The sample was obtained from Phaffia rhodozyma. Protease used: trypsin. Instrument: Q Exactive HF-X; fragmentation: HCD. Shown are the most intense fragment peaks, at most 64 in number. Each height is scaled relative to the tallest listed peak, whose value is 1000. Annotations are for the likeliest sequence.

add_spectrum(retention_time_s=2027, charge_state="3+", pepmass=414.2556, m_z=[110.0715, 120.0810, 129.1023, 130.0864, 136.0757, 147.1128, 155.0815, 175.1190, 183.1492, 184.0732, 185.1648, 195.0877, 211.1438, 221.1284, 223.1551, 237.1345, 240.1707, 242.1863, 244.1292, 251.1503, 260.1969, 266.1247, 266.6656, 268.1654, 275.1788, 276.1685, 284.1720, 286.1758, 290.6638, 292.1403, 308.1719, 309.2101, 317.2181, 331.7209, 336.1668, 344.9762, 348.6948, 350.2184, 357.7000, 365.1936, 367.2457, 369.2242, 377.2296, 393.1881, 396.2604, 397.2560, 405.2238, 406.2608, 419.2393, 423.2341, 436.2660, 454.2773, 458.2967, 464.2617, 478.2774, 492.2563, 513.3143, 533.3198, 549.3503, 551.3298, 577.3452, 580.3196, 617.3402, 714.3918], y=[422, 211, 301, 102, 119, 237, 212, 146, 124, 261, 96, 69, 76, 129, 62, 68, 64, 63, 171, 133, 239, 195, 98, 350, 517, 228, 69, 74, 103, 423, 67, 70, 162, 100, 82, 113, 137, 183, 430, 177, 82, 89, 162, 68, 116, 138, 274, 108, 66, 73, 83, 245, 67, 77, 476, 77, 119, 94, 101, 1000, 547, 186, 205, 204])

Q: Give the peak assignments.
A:
y1 147.1128
y2 260.1969
y3 397.2560
y4 454.2773
y5 551.3298
y5 2+ 276.1685
b3 350.2184
b4 478.2774
b5 577.3452
y1-H2O 129.1023
y1-NH3 130.0864
y2-H2O 242.1863
y4-H2O 436.2660
a2 185.1648
a5 549.3503
internal-LPG 268.1654
internal-PGH 292.1403
internal-GHL 308.1719
internal-VHQ 365.1936
internal-LPGH 405.2238
internal-VHQV 464.2617
imm H 110.0715

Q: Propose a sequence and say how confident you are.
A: LVHQVLPGHLK (confidence 0.99)